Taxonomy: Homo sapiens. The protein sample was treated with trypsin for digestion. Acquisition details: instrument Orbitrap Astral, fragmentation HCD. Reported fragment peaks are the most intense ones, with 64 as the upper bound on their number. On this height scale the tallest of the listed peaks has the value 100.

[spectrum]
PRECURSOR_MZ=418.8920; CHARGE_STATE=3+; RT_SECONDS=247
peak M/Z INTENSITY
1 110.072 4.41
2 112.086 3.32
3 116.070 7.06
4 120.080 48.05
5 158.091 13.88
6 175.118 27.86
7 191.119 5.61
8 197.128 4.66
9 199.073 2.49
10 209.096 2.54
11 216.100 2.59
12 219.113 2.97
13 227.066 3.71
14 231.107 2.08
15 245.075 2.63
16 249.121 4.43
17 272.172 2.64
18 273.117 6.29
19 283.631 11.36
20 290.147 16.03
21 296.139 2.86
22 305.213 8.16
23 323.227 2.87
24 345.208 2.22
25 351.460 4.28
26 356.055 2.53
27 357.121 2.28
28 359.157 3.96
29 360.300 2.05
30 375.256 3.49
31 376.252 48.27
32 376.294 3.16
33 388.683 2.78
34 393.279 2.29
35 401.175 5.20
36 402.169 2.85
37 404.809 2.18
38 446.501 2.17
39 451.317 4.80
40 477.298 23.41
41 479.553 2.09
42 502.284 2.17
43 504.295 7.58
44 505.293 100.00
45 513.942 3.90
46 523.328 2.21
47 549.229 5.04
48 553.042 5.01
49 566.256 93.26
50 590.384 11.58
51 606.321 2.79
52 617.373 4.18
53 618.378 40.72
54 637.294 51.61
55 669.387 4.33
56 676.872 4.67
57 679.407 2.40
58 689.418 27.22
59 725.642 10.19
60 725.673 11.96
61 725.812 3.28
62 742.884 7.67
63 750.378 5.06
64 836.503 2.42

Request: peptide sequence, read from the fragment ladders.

The neutral mass of the precursor (m/z 418.8920, 3+) is 1253.654 Da.

Series: y; read from: C-terminus; start: water plus a proton (19.018):
y1 175.118: +156.100 = R
y2 290.147: +115.029 = D
y4 566.256: +276.109 = perhaps E + F (order unknown)
y5 637.294: +71.038 = A
y6 750.378: +113.084 = L/I
From the last y ion to the intact peptide (MH+): 504.28 = perhaps A + E, after taking off the terminal +304.21 (order unknown)

b series, N-terminal end first, starting from the mass of a proton (1.007):
b1 376.252: +375.245 = A with the terminal +304.21
b2 505.293: +129.041 = E
b3 618.378: +113.085 = L/I
b4 689.418: +71.040 = A

Together the steps give [TMTpro]-AELA(276.109 Da)DR, with each open stretch written as its mass. L is written for L/I.

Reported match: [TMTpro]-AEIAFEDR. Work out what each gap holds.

The gap of 276.109 is FE, calculated 276.111.
Total: 1253.658 Da calculated, 1253.654 Da from the precursor.

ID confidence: 99%
What each peak is: {"175.12": "y1", "290.15": "y2", "566.26": "y4", "283.63": "y4^2+", "637.29": "y5", "750.38": "y6", "376.25": "b1", "505.29": "b2", "618.38": "b3", "689.42": "b4", "158.09": "y1-NH3", "273.12": "y2-NH3", "401.18": "y3-H2O", "549.23": "y4-NH3", "477.30": "a2", "590.38": "a3", "191.12": "AF-CO internal", "219.11": "AF internal", "227.07": "ED-H2O internal", "245.08": "ED internal", "112.09": "imm(R-NH3)", "120.08": "imm(F)", "305.21": "whole tag"}